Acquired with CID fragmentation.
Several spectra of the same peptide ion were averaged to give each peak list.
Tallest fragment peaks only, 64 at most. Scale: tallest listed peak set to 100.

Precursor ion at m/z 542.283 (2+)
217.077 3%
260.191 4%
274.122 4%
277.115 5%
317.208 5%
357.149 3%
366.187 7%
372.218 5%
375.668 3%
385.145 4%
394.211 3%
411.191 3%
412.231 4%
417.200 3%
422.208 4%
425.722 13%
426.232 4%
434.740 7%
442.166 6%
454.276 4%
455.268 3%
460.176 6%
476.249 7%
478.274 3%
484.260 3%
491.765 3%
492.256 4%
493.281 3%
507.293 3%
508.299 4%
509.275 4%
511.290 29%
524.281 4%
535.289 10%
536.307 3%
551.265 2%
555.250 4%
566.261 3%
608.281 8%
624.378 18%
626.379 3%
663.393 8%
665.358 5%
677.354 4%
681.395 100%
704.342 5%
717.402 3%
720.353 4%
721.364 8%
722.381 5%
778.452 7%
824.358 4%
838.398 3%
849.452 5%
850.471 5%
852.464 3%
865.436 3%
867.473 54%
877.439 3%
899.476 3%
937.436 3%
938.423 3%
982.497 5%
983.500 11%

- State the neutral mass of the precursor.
  Neutral mass: 1082.551 Da; formula: (m/z − 1.00728) × 2.

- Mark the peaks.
  b2+ (217.077); y2+ (260.191); y3+ (317.208); b7-NH3++ (375.668); b3-H2O+ (385.145); y8-NH3++ (425.722); b4-H2O+ (442.166); y4+ (454.276); b4+ (460.176); y5+ (511.290); b5-H2O+ (555.250); y6+ (624.378); y7+ (681.395); b8+ (824.358); y8+ (867.473); b9+ (937.436); b9+ M+1 (938.423); y9+ (982.497)

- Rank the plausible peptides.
  * TN[Deamidated]WGIGHGLK [0.99]

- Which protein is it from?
  Photosystem I P700 chlorophyll a apoprotein A1 (psaA, P04966), residues 312 to 321.

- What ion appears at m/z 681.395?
  The peak at m/z 681.395 is assigned to y7+, which represents the last 7 residues (GIGHGLK), charge 1+.

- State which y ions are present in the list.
  y2, y3, y4, y5, y6, y7, y8 and y9.